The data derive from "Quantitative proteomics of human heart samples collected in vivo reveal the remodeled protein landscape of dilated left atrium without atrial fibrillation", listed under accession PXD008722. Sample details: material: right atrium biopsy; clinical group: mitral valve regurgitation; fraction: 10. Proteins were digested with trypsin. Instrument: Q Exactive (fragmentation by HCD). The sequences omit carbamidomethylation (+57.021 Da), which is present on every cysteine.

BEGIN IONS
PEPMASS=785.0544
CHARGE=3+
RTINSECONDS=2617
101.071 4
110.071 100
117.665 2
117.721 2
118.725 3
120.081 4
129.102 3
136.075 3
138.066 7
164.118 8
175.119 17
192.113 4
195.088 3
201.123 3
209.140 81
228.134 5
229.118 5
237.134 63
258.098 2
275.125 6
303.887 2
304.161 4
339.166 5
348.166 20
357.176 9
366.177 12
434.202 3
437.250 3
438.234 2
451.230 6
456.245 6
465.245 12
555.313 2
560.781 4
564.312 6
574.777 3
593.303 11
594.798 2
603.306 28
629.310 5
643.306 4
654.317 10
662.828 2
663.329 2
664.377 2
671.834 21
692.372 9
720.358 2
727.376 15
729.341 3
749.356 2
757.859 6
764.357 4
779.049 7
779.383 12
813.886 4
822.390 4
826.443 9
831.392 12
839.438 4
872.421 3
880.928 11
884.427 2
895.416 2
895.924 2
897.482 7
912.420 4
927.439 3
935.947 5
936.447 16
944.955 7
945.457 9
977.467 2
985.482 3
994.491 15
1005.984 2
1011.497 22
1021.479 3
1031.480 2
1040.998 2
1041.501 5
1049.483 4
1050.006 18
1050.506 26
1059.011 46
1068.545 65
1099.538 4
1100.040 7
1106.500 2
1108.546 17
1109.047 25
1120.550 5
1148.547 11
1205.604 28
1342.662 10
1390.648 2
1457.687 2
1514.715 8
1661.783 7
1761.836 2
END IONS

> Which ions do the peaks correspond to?
y1 +R 175.119, y2 +E 304.161, y3 +F 451.230, y4 +L 564.312, y5 +Y 727.376, y6 +V 826.443, y7 +A 897.482, y9 +GN 1068.545, y10 +H 1205.604, y10^2 603.306, y11 +H 1342.662, y11^2 671.834, y12 +D 1457.687, y12^2 729.341, y13 +G 1514.715, y13^2 757.859, y14 +F 1661.783, y14^2 831.392, y15^2 +V 880.928, y16^2 +Q 944.955, y17^2 +V 994.491, y18^2 +E 1059.011, y19^2 +V 1108.546, b2 +HV 237.134, b3 +E 366.177, b4 +V 465.245, b5 +Q 593.303, b6 +V 692.372, b7 +F 839.438, b9 +GD 1011.497, b10 +H 1148.547, b10^2 574.777, b11^2 +H 643.306, b14^2 +GNA 764.357, b15^2 +V 813.886, b16^2 +Y 895.416, y3-NH3 434.202, y10-NH3^2 594.798, y11-H2O^2 662.828, y11-NH3^2 663.329, y14-H2O^2 822.390, y15-NH3^2 872.421, y16-H2O^2 935.947, y16-NH3^2 936.447, y17-H2O^2 985.482, y18-H2O^2 1050.006, y18-NH3^2 1050.506, y19-H2O^2 1099.538, y19-NH3^2 1100.040, b3-H2O 348.166, a2 209.140, a4 437.250, a6 664.377, a10 1120.550, prec-H2O^3 779.049, prec-NH3^3 779.383, HG internal 195.088, VE-CO internal 201.123, VQ internal 228.134, VE internal 229.118, HH internal 275.125, EVQ-H2O internal 339.166, EVQ internal 357.176, VEVQ internal 456.245, imm. Q 101.071, imm. H 110.071, imm. F 120.081, imm. Y 136.075, b16^2 iso1 895.924, y16^2 iso1 945.457, y19^2 iso1 1109.047

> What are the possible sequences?
1. HVEVQVFGDHHGNAVYLFER	very strong, 99%

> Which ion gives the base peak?
Ion: imm. H. m/z: 110.071. Corresponds to the immonium ion of histidine.

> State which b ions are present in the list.
b2, b3, b4, b5, b6, b7, b9, b10, b11, b14, b15 and b16.

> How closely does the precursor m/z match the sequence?
The calculated m/z equals 785.0539; accordingly, the error equals +0.6 ppm.